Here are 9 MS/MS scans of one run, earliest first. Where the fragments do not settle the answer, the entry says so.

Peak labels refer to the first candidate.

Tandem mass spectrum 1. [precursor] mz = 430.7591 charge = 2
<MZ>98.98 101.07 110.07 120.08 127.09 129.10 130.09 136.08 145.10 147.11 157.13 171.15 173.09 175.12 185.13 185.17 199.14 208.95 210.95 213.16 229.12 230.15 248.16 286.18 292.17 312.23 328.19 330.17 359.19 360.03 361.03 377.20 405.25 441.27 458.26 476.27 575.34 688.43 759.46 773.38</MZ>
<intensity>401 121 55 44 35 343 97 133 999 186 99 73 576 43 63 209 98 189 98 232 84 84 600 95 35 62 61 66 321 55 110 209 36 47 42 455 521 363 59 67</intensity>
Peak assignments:
y1+ +K 147.11
y2+ +T 248.16
y4+ +EV 476.27
y5+ +V 575.34
y6+ +L 688.43
y7+ +A 759.46
b2+ +TA 173.09
b3+ +L 286.18
y1-H2O+ 129.10
y1-NH3+ 130.09
y2-H2O+ 230.15
y4-H2O+ 458.26
a2+ 145.10
int. AL-CO 157.13
int. AL 185.13
int. LV-CO 185.17
int. LV 213.16
int. VE 229.12
int. VEV 328.19
int. EVT 330.17
int. LVEV 441.27
First choice: TALVEVTK, probability 0.90
PTMs: none
Mass error: +2.5 ppm
Share of listed intensity explained: 71%
Bond coverage: 6 of 7
Residues whose order the peaks leave open: E5-V6

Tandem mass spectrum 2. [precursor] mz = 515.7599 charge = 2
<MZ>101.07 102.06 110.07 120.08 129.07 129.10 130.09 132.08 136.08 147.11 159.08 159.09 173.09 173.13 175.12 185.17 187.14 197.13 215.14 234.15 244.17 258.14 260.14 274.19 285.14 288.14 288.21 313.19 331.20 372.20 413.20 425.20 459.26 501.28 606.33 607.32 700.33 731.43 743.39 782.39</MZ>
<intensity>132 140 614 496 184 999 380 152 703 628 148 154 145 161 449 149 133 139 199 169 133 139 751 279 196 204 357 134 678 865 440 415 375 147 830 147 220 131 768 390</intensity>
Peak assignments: no ion series assigned
First choice: no peptide assigned

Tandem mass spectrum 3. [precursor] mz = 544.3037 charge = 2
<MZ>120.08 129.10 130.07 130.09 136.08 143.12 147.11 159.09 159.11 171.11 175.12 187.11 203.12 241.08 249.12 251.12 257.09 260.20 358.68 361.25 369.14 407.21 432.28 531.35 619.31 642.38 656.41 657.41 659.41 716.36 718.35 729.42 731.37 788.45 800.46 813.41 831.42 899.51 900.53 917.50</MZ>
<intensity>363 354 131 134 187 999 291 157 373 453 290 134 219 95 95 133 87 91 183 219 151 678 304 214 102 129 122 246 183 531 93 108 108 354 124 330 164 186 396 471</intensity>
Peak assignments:
y1+ +K 147.11
y2+ +L 260.20
y3+ +T 361.25
y4+ +A 432.28
y5+ +V 531.35
y6+ +Q 659.41
y7+ +E 788.45
y8+ +E 917.50
b2+ +GL 171.11
y1-H2O+ 129.10
y1-NH3+ 130.09
y6-NH3+ 642.38
a2+ 143.12
First choice: GLEEQVATLK, probability 0.99
PTMs: none
Mass error: +0.7 ppm
Share of listed intensity explained: 42%
Bond coverage: 8 of 9
Residues whose order the peaks leave open: G1-L2

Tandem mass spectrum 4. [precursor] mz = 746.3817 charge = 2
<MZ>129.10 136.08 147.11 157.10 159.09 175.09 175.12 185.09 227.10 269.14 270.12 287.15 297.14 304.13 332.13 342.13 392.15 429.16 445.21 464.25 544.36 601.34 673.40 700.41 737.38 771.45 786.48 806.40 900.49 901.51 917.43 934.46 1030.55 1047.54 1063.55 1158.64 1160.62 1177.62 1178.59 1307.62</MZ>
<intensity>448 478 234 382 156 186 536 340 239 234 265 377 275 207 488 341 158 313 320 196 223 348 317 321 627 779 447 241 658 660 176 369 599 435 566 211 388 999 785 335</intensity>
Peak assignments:
y1+ +R 175.12
y10+ 1063.55
y12+ +GG 1177.62
b3-H2O+ 297.14
a3+ 287.15
precursor-H2O++ 737.38
imm(W) 159.09
First choice: GAWGGGFVWSAAIGR, probability 0.45; else something unlisted, probability 0.55

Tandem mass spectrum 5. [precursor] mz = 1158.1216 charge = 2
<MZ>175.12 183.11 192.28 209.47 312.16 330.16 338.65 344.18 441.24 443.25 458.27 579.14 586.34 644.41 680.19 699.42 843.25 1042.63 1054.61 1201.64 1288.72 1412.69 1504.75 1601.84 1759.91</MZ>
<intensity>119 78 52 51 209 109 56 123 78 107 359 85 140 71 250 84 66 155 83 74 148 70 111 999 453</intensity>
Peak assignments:
y1+ +R 175.12
y4+ +PSV 458.27
y5+ +Q 586.34
y6+ +L 699.42
y9+ +LNQ 1054.61
y11+ +SF 1288.72
y14+ +PSE 1601.84
y16+ +GT 1759.91
b3+ +VTE 330.16
b4+ +L 443.25
y4-NH3+ 441.24
b2-H2O+ 183.11
b3-H2O+ 312.16
int. TEL 344.18
First choice: VTELLGTPSESFLNQLQPSVR, probability 0.99
PTMs: none
Mass error: +5.1 ppm
Share of listed intensity explained: 75%
Bond coverage: 10 of 20
Residues whose order the peaks leave open: V1-E3, G6-T7, P8-E10, S11-F12, L13-Q15, P18-V20

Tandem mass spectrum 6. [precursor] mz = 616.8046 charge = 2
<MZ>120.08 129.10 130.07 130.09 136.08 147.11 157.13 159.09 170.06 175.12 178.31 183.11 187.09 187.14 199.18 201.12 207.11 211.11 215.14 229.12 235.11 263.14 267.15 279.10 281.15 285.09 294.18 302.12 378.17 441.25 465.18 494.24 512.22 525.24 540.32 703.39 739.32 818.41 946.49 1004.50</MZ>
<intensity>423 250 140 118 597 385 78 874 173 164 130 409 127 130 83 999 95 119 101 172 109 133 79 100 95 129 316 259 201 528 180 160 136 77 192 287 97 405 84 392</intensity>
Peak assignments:
y1+ +K 147.11
y2+ +F 294.18
y3+ +F 441.25
y4+ +V 540.32
y5+ +Y 703.39
y6+ +D 818.41
y7+ +W 1004.50
b2+ +EV 229.12
y1-H2O+ 129.10
y1-NH3+ 130.09
y7-NH3++ 494.24
b2-H2O+ 211.11
b4-H2O+ 512.22
a2+ 201.12
int. YV 263.14
int. DY 279.10
int. WD 302.12
int. DYV 378.17
int. WDY 465.18
int. DYVF 525.24
imm(F) 120.08
imm(Y) 136.08
imm(W) 159.09
First choice: EVWDYVFFK, probability 0.99
PTMs: none
Mass error: +2.7 ppm
Share of listed intensity explained: 77%
Bond coverage: 7 of 8
Residues whose order the peaks leave open: E1-V2

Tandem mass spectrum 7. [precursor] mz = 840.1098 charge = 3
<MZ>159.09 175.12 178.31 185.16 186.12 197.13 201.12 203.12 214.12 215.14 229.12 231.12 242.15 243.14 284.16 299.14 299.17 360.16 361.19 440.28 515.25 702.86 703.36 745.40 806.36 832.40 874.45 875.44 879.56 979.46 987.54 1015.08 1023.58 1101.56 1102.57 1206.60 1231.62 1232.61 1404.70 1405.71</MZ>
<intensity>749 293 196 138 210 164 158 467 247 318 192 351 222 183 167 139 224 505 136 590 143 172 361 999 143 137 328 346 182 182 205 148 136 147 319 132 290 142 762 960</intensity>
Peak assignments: no ion series assigned
First choice: unknown

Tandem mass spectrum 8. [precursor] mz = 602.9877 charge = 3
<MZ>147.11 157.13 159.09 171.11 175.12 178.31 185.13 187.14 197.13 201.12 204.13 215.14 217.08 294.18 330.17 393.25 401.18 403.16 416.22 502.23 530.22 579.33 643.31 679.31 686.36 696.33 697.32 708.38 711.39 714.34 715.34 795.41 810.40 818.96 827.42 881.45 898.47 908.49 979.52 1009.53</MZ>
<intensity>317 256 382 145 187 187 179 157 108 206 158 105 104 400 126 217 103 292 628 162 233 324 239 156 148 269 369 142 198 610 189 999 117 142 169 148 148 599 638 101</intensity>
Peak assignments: no ion series assigned
First choice: none found

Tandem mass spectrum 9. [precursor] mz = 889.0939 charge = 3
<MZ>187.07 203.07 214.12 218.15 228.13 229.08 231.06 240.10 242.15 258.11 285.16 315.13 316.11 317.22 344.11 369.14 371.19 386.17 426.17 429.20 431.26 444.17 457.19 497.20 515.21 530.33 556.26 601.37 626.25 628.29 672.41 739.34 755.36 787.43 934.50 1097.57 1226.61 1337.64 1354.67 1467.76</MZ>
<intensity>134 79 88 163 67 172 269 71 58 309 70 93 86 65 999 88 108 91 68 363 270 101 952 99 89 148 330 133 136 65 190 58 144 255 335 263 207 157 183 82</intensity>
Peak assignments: no ion series assigned
First choice: unassigned

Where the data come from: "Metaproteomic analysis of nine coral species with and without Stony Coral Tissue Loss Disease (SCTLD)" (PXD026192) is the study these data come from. Coral skeleton with tissue was lysed in 5% SDS by brushing and tip sonication, then reduced (DTT), alkylated (CAA) and trypsin-digested on micro S-traps; label-free bottom-up LC-MS/MS on an Orbitrap Fusion Lumos. Sample conditions: organism: Pseudodiploria strigosa; material: coral nubbin (tissue with skeleton). Proteolysis was carried out with trypsin. Measurements were performed with Orbitrap Fusion Lumos as the instrument.